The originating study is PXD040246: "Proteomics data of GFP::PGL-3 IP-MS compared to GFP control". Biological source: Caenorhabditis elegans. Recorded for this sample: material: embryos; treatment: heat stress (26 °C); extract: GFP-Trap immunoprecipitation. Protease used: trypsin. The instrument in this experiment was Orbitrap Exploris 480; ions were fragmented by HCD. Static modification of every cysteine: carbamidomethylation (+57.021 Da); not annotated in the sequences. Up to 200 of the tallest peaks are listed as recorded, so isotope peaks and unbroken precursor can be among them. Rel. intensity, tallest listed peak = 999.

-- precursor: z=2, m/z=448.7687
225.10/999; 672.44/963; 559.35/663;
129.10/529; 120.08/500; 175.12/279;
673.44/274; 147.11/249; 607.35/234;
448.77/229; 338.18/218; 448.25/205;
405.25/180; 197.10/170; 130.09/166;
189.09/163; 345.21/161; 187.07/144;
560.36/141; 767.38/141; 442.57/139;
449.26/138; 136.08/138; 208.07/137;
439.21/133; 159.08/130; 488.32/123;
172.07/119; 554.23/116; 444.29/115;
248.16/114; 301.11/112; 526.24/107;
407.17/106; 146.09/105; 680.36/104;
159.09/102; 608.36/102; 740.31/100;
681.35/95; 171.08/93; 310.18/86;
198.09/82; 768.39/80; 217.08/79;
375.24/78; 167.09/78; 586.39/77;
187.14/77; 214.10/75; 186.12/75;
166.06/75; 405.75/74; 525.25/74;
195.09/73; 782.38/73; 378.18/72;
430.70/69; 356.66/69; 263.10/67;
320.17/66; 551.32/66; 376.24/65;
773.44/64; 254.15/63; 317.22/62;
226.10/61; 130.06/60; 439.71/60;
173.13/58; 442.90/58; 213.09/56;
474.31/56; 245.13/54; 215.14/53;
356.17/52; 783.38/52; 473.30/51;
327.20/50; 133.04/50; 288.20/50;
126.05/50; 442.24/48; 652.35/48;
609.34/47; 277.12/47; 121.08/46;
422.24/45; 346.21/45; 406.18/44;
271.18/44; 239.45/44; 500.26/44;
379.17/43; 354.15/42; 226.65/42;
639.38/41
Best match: SHLASLIR
Confidence: 0.99
Mods: none
Molecular formula: C39H69N13O11
Cleavages seen: 6 of 7
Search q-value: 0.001
Protein match: Protein zwilch homolog (zwl-1, Q95XP9)
Location: 403-410
Protein's organism: Caenorhabditis elegans
Neutral mass: 895.523 Da
Labelled peaks: y1 at 175.12, a2 at 197.10, b2 at 225.10, b2 13C at 226.10, y2-NH3 at 271.18, y2 at 288.20, b3-H2O at 320.17, b3 at 338.18, y7++ at 405.25, y7++ 13C at 405.75, precursor++ at 448.77, y4 at 488.32, y5 at 559.35, y5 13C at 560.36, b6 at 609.34, y6 at 672.44, y6 13C at 673.44